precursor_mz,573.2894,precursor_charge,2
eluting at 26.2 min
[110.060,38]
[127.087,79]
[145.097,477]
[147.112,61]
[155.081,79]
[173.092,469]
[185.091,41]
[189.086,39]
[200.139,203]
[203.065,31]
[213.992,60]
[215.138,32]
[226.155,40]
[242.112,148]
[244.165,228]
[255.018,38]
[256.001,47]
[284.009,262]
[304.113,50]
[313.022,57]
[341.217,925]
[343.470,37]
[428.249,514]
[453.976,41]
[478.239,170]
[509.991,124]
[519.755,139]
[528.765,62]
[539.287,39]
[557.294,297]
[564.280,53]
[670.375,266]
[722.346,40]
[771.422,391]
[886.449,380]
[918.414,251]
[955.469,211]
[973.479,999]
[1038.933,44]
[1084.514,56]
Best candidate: ATSDTLESPPK (confident, 99%)
Modified residues: none
Elemental formula: C48H80N12O20
Mass error: +2.7 ppm
Backbone bonds with an ion: 9 of 10
Taxon: Homo sapiens
Observed mass: 1144.564 Da
Order not shown by the fragments: A1-T2
Peak labels: y(1) (147.11) | y(2) (244.17) | y(3) (341.22) | y(4) (428.25) | y(5) (557.29) | y(6) (670.38) | y(7) (771.42) | y(8) (886.45) | y(9) (973.48) | b(2) (173.09) | y(2)-H2O (226.16) | y(9)-H2O (955.47) | y(9)-H2O++ (478.24) | y(10)-H2O++ (528.77) | b(2)-H2O (155.08) | b(3)-H2O (242.11) | a(2) (145.10) | parent-H2O++ (564.28) | SP internal (185.09) | TS internal (189.09) | SD internal (203.07) | TL internal (215.14) | TSD internal (304.11)

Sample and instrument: Sample from Homo sapiens. enzyme=trypsin. Peptides were fragmented with HCD.